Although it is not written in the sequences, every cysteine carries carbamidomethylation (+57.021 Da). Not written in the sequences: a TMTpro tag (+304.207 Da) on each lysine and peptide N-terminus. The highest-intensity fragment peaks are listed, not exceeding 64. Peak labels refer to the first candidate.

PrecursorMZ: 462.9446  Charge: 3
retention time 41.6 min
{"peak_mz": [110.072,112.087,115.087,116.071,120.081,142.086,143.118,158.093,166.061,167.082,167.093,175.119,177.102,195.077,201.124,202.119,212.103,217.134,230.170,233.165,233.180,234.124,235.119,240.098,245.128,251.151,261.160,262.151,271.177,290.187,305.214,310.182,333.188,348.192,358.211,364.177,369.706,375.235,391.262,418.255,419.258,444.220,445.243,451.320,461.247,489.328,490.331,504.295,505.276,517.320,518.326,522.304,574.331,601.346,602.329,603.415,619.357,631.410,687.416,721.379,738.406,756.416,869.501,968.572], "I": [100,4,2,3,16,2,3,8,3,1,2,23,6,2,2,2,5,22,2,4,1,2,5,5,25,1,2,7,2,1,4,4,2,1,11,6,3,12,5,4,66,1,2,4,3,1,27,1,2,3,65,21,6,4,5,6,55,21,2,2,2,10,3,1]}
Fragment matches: 175.119 [y1 +R], 262.151 [y2 +S], 375.235 [y3 +L], 522.304 [y4 +F], 619.357 [y5 +P], 310.182 [y5^2], 756.416 [y6 +H], 869.501 [y7 +I], 968.572 [y8 +V], 419.258 [b1 +N], 518.326 [b2 +V], 631.410 [b3 +I], 158.093 [y1-17], 358.211 [y3-17], 504.295 [y4-18], 505.276 [y4-17], 601.346 [y5-18], 602.329 [y5-17], 738.406 [y6-18], 369.706 [y6-18^2], 391.262 [a1], 490.331 [a2], 603.415 [a3], 201.124 [int LS], 217.134 [int PF-28], 233.165 [int FL-28], 235.119 [int HP], 245.128 [int PF], 251.151 [int IH], 261.160 [int FL], 348.192 [int FLS], 445.243 [int PFLS], 110.072 [imm(H)], 112.087 [imm(R-17)], 120.081 [imm(F)], 305.214 [cleaved tag]
Best hit: NVIHPFLSR
Confidence in the match: firm, 99%
Not ruled out: none close
Modifications: only the fixed ones; Calculated mass: 1385.8104 Da; Backbone bonds with an ion: 8 of 8; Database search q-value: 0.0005; From protein: Valine--tRNA ligase (VARS1, P26640); Species: Homo sapiens; Observed mass: 1385.812 Da; Order not shown by the fragments: none

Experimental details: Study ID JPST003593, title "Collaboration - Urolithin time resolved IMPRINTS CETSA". The sample under study is from Homo sapiens. HEK293 cells treated, heat-challenged (IMPRINTS-CETSA), soluble proteins digested, TMT16-labelled, pooled and fractionated offline; fractions analysed by LC-MS/MS on a Q Exactive. Recorded for this sample: strain: HEK293; material: cells; fraction: 18. Digestion of the proteins employed trypsin. The instrument in this experiment was Q Exactive; ions were fragmented by HCD.